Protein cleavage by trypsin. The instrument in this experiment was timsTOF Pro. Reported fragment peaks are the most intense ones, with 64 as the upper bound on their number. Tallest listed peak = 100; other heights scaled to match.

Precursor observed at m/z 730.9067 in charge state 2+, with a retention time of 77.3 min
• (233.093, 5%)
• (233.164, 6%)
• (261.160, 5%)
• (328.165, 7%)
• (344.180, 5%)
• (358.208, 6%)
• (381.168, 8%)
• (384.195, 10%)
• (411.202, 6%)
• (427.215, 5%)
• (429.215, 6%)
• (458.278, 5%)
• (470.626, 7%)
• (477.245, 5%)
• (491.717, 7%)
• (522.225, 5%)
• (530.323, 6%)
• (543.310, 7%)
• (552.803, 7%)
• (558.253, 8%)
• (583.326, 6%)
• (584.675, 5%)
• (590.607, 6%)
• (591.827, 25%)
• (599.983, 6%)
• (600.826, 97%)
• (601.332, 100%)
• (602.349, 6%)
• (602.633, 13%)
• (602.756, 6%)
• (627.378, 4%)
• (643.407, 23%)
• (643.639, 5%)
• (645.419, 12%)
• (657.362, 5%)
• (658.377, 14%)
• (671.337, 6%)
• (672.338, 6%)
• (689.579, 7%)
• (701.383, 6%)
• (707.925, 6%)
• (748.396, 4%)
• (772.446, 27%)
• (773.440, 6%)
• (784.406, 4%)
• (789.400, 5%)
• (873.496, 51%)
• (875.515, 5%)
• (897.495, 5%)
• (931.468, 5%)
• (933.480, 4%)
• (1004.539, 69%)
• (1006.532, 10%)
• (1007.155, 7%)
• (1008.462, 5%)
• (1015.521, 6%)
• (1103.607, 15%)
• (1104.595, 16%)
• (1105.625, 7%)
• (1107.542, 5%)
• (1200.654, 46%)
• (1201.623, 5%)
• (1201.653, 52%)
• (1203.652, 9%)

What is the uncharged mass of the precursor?
From (m/z − 1.00728) × 2 we get 1459.799 Da.

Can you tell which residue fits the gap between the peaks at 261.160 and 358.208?
The spacing comes out at 97.048. That corresponds to proline (P), residue mass 97.053.

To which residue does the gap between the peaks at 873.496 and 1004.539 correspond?
The observed gap, 131.043, agrees with the residue mass of methionine (M), 131.040.

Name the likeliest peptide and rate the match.
1. FLPVMTEILLER, probability 0.99

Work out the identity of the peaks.
* 601.33 = y10^2 13C
* 600.83 = y10^2
* 1004.54 = y8
* 1201.65 = y10 13C
* 873.50 = y7
* 1200.65 = y10
* 772.45 = y6
* 591.83 = y10-H2O^2
* 643.41 = y5
* 1103.61 = y9
* 558.25 = internal-PVMTE
* 328.17 = internal-PVM
* 429.22 = internal-PVMT
* 530.32 = y4
* 671.34 = internal-PVMTEI
* 358.21 = b3
* 233.16 = a2
* 344.18 = internal-TEI
* 233.09 = internal-MT
* 657.36 = y11^2
* 261.16 = b2

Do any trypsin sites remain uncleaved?
Zero.

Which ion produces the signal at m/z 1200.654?
That's y10 at m/z 1200.654, in other words the last 10 residues (PVMTEILLER), charge 1+.

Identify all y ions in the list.
y4, y5, y6, y7, y8, y9, y10 and y11.

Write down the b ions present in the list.
b2 and b3.